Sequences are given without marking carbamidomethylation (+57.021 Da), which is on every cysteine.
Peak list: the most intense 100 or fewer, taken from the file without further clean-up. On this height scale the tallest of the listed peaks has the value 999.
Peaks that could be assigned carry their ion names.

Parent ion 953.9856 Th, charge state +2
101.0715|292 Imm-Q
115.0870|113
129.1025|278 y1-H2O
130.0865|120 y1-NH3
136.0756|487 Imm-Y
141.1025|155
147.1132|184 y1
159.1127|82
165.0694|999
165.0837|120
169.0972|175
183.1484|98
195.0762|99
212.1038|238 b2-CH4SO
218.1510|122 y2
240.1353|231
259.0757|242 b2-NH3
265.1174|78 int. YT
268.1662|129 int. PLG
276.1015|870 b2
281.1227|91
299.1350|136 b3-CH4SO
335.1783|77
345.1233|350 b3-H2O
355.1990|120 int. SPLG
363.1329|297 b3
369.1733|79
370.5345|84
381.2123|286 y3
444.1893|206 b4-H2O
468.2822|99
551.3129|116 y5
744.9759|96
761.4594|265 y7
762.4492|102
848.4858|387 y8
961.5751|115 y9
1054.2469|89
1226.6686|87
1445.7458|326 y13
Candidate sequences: {"M(+15.99)QSVGYTYISPLGIYAK": 0.99}
Modifications: oxidation on M1
Chemical formula: C88H135N19O26S
Precursor error: +1.1 ppm
Share of listed intensity explained: 66%
Bond coverage: 10 of 16
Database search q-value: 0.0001
Neutral mass: 1905.957 Da
Residues the ladder does not order: M1-Q2, G5-Y8, P11-L12, G13-I14

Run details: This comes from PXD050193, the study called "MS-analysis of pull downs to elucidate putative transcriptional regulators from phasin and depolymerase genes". The sample originates from Cupriavidus necator H16. Experimental condition: strain: Re2058/pCB113 (derived from H16); material: promoter pull-down eluate from crude protein extract; medium: mineral salts medium with canola oil and urea; treatment: promoter DNA pull-down. Digestion protease: trypsin. The instrument used was Q Exactive HF. Processing: isotope clusters collapsed and converted to charge 1; other peaks left as measured.